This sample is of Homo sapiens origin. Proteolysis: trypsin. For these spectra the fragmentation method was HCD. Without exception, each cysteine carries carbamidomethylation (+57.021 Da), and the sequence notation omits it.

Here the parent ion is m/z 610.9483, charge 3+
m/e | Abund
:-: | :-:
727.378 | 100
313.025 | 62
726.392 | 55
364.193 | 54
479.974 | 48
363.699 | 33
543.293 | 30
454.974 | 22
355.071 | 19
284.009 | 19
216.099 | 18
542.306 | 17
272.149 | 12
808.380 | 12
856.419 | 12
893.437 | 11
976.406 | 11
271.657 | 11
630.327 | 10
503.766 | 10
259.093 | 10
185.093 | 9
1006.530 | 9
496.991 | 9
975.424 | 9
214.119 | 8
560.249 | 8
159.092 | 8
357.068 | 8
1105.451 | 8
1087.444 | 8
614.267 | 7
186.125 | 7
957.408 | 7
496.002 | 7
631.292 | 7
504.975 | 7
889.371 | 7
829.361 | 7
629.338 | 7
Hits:
* SQWGTAGSAEEPSPQ[Deamidated]AAR | 90%
Mods: deamidation on Q15; Elemental formula: C76H115N23O30; Calculated mass: 1829.8180 Da; Share of listed intensity explained: 45%; Bond coverage: 7 of 17; Taxon: Homo sapiens
Ions assigned: 543.293 y5 | 272.149 y5^2 | 630.327 y6 +S | 727.378 y7 +P | 364.193 y7^2 | 856.419 y8 +E | 808.380 y16^2 | 216.099 b2 +SQ | 560.249 b5 +WGT | 631.292 b6 +A | 975.424 b10 | 614.267 b6-NH3 | 829.361 b9-NH3 | 957.408 b10-H2O | 1087.444 b11-NH3 | 185.093 int PS | 259.093 int EE | 159.092 imm. W